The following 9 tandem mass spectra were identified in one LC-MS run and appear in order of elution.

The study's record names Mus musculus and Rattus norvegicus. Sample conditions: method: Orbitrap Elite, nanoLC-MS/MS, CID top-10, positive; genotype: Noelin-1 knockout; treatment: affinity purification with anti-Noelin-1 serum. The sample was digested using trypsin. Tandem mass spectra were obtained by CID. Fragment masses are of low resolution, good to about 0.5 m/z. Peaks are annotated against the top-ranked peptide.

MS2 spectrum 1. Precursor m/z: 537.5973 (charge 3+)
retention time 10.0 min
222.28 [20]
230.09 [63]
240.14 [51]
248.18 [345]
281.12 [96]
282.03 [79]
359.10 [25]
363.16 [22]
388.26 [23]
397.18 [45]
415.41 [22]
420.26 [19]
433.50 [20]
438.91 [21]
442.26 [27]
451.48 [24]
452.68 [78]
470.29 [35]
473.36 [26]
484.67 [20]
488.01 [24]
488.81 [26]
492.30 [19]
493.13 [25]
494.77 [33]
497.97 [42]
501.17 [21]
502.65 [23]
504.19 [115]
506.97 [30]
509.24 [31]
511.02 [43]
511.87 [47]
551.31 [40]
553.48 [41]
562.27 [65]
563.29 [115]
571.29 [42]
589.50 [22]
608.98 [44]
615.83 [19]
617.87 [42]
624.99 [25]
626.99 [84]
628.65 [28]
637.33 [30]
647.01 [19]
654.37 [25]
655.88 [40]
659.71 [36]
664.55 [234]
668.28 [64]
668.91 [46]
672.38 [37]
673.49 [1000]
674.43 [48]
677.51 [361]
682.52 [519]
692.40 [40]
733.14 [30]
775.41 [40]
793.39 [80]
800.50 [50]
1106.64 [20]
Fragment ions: 248.18 = y2, 363.16 = y3, 492.30 = y4, 563.29 = y5, 692.40 = y6, 793.39 = y7, 397.18 = y7^2, 511.87 = y9^2, 562.27 = y10^2, 626.99 = y11^2, 677.51 = y12^2, 359.10 = b3, 624.99 = b11^2, 682.52 = b12^2, 240.14 = b2-18, 470.29 = b4-18, 571.29 = b5-18, 672.38 = b6-18, 673.49 = b12-18^2
Best match: EKTETTKTEAEDTK [secure]
Formula: C65H111N17O30; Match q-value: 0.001; Neutral mass: 1609.770 Da

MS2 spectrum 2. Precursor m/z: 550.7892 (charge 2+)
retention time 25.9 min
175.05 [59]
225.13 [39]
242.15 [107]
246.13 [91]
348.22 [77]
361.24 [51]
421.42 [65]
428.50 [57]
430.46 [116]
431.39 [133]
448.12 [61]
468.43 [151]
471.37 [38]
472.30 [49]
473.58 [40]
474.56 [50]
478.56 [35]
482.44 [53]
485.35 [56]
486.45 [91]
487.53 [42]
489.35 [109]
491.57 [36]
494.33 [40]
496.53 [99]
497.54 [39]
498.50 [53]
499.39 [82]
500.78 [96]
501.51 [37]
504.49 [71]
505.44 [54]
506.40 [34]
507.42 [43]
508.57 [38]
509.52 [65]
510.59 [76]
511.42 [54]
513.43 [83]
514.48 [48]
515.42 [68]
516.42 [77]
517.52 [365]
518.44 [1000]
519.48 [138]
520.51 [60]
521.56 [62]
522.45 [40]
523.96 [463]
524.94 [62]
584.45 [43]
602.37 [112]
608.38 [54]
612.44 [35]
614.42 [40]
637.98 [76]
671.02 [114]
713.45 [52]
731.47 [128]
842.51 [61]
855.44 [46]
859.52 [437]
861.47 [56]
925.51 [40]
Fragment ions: 246.13 = y2, 361.24 = y3, 489.35 = y4, 602.37 = y5, 731.47 = y6, 859.52 = y7, 430.46 = y7^2, 494.33 = y8^2, 242.15 = b2, 499.39 = b4, 612.44 = b5, 855.44 = b7, 472.30 = y4-17, 713.45 = y6-18, 842.51 = y7-17, 225.13 = b2-17
Best match: LQQELQDAR [secure]
Formula: C45H77N15O17; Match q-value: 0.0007; Neutral mass: 1099.564 Da

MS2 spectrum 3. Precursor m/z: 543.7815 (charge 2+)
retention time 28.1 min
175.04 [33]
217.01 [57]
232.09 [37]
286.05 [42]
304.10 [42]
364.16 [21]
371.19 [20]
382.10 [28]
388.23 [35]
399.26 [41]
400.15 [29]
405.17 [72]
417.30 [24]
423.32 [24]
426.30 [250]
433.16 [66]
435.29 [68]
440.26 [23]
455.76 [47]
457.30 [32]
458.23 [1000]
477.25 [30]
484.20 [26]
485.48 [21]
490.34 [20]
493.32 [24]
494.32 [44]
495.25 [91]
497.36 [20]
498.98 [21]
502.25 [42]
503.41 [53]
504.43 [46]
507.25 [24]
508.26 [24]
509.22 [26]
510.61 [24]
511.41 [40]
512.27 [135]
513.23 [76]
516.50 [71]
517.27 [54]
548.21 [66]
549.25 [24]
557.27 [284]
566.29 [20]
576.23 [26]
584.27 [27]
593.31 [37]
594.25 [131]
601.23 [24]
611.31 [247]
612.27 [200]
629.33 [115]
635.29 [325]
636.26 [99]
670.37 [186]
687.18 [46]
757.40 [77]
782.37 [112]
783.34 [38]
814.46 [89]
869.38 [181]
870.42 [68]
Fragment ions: 175.04 = y1, 232.09 = y2, 458.23 = y4, 557.27 = y5, 670.37 = y6, 757.40 = y7, 814.46 = y8, 417.30 = b5, 629.33 = b7, 440.26 = y4-18, 512.27 = b6-18, 611.31 = b7-18, 502.25 = a6
Best match: TGNGSLVPEGR [secure]
Formula: C44H75N15O17; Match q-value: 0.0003; Neutral mass: 1085.548 Da

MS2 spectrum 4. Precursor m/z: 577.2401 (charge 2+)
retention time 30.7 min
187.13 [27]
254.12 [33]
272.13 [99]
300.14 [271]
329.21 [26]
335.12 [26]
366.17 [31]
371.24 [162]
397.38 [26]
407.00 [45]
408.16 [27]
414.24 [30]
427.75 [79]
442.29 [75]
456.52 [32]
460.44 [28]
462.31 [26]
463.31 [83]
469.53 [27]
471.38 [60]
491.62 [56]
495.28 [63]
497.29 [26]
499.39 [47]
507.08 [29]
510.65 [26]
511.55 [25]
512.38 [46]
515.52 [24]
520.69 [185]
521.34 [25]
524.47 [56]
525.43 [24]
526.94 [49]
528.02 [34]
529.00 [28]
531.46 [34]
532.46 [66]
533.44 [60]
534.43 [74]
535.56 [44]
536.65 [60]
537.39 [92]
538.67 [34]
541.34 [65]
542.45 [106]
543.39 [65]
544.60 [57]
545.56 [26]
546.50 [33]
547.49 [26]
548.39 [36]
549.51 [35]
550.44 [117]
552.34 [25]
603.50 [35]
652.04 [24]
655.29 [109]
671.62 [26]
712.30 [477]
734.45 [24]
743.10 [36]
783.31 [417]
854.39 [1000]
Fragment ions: 335.12 = y2, 495.28 = y3, 655.29 = y4, 712.30 = y5, 783.31 = y6, 854.39 = y7, 520.69 = y8^2, 300.14 = b2, 371.24 = b3, 442.29 = b4, 499.39 = b5, 272.13 = a2
Best match: IWAAGC[Carbamidomethyl]C[Carbamidomethyl]C[Carbamidomethyl]R [secure]
Formula: C46H72N16O13S3; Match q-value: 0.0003; Neutral mass: 1152.466 Da

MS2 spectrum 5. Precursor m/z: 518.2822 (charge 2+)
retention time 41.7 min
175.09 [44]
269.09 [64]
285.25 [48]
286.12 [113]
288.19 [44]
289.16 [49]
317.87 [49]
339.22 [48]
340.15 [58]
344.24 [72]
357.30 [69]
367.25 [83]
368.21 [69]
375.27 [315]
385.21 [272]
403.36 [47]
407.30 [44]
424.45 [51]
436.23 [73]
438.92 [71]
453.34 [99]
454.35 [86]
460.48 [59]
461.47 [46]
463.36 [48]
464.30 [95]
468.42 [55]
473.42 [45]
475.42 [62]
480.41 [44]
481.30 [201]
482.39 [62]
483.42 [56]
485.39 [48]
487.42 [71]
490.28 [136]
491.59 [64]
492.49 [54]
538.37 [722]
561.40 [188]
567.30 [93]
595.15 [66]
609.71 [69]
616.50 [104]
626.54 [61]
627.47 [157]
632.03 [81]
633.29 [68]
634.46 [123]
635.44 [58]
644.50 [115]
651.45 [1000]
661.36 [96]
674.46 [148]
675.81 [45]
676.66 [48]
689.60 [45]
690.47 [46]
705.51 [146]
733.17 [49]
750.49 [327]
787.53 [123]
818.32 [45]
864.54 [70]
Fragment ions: 175.09 = y1, 288.19 = y2, 375.27 = y3, 538.37 = y4, 651.45 = y5, 750.49 = y6, 864.54 = y7, 286.12 = b3, 385.21 = b4, 661.36 = b6, 634.46 = y5-17, 269.09 = b3-17, 481.30 = b5-17, 482.39 = b5-17 M+1, 635.44 = y5-17 M+1
Best match: NGNVLYSIR [secure]
Formula: C45H74N14O14; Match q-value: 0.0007; Neutral mass: 1034.550 Da

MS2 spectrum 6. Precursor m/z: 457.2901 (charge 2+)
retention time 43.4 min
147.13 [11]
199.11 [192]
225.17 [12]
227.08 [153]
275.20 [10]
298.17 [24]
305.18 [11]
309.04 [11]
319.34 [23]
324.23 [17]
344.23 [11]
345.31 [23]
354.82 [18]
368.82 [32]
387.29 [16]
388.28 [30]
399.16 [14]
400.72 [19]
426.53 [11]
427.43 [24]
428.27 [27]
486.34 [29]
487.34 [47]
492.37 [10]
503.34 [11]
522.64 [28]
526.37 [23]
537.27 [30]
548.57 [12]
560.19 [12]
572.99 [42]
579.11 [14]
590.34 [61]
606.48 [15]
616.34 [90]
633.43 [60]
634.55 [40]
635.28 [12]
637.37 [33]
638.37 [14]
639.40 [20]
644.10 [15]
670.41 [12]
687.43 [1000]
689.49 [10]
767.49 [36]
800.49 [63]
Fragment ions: 388.28 = y4, 616.34 = y6, 687.43 = y7, 800.49 = y8, 227.08 = b2, 298.17 = b3, 526.37 = b5, 767.49 = b8, 486.34 = y5-17, 199.11 = a2
Best match: LIALDAVAK [secure]
Formula: C42H76N10O12; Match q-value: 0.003; Neutral mass: 912.566 Da

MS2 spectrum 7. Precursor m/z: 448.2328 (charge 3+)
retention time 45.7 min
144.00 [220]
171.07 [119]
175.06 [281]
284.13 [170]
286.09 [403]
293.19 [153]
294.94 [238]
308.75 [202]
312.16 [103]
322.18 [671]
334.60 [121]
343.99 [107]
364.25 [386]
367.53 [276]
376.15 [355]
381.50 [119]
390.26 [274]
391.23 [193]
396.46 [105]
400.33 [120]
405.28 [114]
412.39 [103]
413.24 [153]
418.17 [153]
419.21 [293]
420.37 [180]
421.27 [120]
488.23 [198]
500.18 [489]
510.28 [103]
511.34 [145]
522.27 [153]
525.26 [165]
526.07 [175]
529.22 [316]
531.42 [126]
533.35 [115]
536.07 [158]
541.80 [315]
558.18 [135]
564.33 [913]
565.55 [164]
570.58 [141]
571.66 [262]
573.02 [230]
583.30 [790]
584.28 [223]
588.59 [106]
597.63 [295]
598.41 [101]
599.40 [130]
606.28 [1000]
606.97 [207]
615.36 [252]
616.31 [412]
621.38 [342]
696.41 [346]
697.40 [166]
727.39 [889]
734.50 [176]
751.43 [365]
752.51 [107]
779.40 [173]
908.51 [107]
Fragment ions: 175.06 = y1, 322.18 = y2, 564.33 = y4, 727.39 = y5, 364.25 = y5^2, 606.28 = y9^2, 488.23 = b4, 616.31 = b5, 308.75 = b5^2, 779.40 = b6, 390.26 = b6^2, 908.51 = b7, 511.34 = b8^2
Best match: MKEVQYEIFR [secure]
Formula: C61H95N15O17S; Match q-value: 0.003; Neutral mass: 1341.677 Da

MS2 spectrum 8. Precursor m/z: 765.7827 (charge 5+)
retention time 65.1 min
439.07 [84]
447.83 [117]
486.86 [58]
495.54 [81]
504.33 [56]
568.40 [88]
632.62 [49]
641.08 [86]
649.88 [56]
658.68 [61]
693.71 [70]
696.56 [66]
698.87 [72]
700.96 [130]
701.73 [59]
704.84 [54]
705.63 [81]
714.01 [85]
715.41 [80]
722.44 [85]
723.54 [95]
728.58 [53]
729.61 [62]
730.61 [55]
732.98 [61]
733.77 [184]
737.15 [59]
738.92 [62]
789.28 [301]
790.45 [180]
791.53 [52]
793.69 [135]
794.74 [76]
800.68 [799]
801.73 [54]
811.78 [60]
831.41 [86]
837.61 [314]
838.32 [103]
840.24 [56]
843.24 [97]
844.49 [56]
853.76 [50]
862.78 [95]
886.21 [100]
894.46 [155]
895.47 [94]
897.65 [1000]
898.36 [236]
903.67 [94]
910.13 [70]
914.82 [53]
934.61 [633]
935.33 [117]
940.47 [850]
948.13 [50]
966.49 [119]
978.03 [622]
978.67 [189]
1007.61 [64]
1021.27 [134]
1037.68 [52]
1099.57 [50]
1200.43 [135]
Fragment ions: 715.41 = y6, 789.28 = y14^2, 862.78 = y15^2, 1200.43 = y22^2, 800.68 = y22^3, 843.24 = y23^3, 897.65 = y24^3, 978.03 = y26^3, 894.46 = b8, 447.83 = b8^2, 1007.61 = b9, 504.33 = b9^2, 568.40 = b10^2, 649.88 = b11^2, 714.01 = b12^2, 940.47 = y17^2 or y25^3, 895.47 = b8 M+1
Best match: LHTNGNQELQYQPGDHLGVFPGNHEDLVNALIER [probable]
Formula: C167H254N50O54; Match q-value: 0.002; Neutral mass: 3823.877 Da

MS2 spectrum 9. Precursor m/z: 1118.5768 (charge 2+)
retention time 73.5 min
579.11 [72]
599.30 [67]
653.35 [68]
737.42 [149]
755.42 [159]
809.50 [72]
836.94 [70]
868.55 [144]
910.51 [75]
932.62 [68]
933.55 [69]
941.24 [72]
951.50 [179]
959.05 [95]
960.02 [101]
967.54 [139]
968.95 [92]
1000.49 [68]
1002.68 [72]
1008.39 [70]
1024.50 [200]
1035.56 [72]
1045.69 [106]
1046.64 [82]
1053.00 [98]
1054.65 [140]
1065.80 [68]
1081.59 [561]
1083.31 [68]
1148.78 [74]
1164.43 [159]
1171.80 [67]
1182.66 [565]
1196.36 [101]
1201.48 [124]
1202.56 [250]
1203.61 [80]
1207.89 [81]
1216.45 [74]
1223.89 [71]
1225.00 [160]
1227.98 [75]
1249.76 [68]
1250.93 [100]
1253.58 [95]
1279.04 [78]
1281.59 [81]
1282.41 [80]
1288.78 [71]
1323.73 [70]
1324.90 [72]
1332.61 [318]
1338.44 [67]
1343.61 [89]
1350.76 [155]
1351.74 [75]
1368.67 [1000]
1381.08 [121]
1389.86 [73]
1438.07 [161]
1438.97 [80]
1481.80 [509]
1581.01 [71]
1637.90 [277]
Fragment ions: 809.50 = y7, 910.51 = y8, 967.54 = y9, 1024.50 = y10, 1081.59 = y11, 1182.66 = y12, 1368.67 = y13, 1481.80 = y14, 1637.90 = y16, 599.30 = b5, 755.42 = b7, 868.55 = b8, 1054.65 = b9, 1350.76 = y13-18, 960.02 = y18-18^2, 737.42 = b7-18
Best match: GLEWLGVIWTGGGTNYNSALK [secure]
Formula: C103H154N26O30; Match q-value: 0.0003; Neutral mass: 2235.139 Da